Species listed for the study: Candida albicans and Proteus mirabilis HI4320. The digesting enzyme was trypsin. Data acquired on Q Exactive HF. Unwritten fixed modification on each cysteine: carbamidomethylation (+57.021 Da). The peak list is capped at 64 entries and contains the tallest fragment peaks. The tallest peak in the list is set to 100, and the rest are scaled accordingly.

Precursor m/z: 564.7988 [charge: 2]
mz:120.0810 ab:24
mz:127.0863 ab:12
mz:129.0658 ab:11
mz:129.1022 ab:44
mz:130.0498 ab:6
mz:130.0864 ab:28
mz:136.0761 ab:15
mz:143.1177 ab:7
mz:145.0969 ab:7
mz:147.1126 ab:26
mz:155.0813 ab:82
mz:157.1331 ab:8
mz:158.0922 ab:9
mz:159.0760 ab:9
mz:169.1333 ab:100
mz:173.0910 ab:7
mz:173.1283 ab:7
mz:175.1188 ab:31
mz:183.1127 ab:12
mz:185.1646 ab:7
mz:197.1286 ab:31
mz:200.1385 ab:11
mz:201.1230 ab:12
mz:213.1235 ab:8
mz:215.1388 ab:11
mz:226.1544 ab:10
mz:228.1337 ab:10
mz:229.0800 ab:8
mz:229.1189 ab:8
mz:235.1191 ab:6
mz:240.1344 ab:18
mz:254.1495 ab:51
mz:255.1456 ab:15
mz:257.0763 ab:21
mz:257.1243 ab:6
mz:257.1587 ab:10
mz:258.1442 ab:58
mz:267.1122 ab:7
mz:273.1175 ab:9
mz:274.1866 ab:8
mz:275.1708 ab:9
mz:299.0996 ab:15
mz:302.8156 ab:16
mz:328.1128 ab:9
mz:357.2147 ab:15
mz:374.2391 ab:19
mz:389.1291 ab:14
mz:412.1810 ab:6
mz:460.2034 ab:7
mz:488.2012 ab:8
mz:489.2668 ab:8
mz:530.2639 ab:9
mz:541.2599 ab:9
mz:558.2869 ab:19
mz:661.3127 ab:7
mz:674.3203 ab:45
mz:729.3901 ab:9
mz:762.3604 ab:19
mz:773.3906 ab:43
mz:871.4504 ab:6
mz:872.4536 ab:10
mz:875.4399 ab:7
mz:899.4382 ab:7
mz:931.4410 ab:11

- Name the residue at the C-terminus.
  Lysine, K.

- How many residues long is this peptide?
  Length: 11 residues.

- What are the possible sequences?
  #1 PGVITGDDVQK (very high)

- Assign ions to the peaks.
  147.1126 -> y1, 275.1708 -> y2, 374.2391 -> y3, 489.2668 -> y4, 661.3127 -> y6, 762.3604 -> y7, 875.4399 -> y8, 155.0813 -> b2, 254.1495 -> b3, 129.1022 -> y1-H2O, 130.0864 -> y1-NH3, 257.1587 -> y2-H2O, 258.1442 -> y2-NH3, 357.2147 -> y3-NH3, 127.0863 -> a2, 226.1544 -> a3, 389.1291 -> int. TGDD

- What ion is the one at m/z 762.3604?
  The peak at m/z 762.3604 belongs to y7, i.e. the last 7 residues (TGDDVQK), charge 1+.

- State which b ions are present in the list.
  b2 and b3.

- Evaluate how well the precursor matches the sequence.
  By calculation the m/z is 564.7984, which means an error of +0.7 ppm.